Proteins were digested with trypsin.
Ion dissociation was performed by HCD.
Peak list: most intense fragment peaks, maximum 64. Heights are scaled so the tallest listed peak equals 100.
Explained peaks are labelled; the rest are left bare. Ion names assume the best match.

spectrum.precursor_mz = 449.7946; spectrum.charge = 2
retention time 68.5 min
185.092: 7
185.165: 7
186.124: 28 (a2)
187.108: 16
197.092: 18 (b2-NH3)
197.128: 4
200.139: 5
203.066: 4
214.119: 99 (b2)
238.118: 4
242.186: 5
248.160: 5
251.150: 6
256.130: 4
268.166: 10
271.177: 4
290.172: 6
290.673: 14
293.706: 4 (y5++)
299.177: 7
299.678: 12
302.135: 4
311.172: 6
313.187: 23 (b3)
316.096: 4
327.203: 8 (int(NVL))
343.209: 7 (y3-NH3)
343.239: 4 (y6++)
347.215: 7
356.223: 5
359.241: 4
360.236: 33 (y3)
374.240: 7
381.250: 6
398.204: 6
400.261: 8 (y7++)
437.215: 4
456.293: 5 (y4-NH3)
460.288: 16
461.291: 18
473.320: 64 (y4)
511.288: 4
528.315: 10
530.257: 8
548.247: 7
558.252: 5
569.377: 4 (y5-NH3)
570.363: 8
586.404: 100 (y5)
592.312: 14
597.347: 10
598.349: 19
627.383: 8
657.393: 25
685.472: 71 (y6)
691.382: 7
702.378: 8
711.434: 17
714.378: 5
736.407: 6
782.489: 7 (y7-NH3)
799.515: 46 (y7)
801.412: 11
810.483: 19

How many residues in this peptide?
8 residues.

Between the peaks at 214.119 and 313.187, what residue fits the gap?
Here the gap is 99.068, a match for valine (V) with its residue mass of 99.068.

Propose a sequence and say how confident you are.
VNVLLGKR
Estimated confidence: 99%

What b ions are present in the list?
b2 and b3.

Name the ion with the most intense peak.
That peak, m/z 586.404, is y5: the last 5 residues (LLGKR), charge 1+.